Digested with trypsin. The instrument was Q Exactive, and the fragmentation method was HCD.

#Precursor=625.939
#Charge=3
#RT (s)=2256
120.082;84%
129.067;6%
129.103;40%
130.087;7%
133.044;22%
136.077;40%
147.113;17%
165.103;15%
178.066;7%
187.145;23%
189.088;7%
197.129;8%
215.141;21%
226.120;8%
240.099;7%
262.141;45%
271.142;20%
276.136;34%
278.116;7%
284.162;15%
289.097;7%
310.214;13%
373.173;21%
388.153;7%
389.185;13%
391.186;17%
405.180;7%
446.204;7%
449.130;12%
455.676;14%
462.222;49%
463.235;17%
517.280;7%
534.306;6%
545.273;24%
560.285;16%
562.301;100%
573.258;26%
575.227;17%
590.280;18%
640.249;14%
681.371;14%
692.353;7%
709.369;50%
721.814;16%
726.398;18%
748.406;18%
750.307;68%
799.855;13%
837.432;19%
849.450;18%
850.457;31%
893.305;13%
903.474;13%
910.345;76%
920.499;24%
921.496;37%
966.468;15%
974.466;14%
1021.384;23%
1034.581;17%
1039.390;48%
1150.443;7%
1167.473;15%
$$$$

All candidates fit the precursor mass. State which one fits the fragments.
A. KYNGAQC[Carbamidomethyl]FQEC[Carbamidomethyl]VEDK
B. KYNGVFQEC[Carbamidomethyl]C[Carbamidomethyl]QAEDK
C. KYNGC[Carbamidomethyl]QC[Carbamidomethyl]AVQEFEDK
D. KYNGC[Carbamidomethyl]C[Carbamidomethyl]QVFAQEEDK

The answer is B, KYNGVFQEC[Carbamidomethyl]C[Carbamidomethyl]QAEDK. Totals of matched b and y ions: 4 for A, 14 for B, 4 for C and 4 for D.

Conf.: very strong
Explained peaks:
- imm F, 120.082
- y1-H2O, 129.103
- y1-NH3, 130.087
- imm C(cam), 133.044
- imm Y, 136.077
- y1, 147.113
- y2, 262.141
- int NGV, 271.142
- int FQ, 276.136
- int YN, 278.116
- int C[Carbamidomethyl]Q, 289.097
- y3-H2O, 373.173
- b3-NH3, 389.185
- y3, 391.186
- int FQE, 405.180
- b4-NH3, 446.204
- int C[Carbamidomethyl]C[Carbamidomethyl]Q, 449.130
- y7^2, 455.676
- y4, 462.222
- b4, 463.235
- a5, 534.306
- b5-NH3, 545.273
- b5, 562.301
- y5-NH3, 573.258
- y9-H2O^2, 575.227
- y5, 590.280
- a6, 681.371
- b6, 709.369
- y6, 750.307
- b7, 837.432
- y7, 910.345
- b8, 966.468
- y8-H2O, 1021.384
- y8, 1039.390